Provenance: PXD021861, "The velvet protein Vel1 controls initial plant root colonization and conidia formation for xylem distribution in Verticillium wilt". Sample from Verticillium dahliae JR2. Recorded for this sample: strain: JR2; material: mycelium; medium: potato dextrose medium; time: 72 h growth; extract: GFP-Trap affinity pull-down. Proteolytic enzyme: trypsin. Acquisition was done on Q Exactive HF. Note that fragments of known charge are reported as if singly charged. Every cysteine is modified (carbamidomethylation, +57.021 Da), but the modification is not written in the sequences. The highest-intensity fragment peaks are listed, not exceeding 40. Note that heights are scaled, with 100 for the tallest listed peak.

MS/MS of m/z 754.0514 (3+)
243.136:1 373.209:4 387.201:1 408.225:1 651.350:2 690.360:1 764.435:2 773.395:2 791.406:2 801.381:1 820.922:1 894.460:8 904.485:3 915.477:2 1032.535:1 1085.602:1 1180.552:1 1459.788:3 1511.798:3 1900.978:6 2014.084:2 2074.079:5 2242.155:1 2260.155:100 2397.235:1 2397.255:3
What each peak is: 1032.54: y9+; 651.35: y11++; 1459.79: y13+; 2074.08: y18+; 801.38: b7+; 387.20: y3-NH3+; 1900.98: y17-NH3+; 2260.16: p+
Call: ADRDTLEASLRDEIASLQTR, 0.60; or another sequence or form, 0.40
Measured neutral mass: 2259.132 Da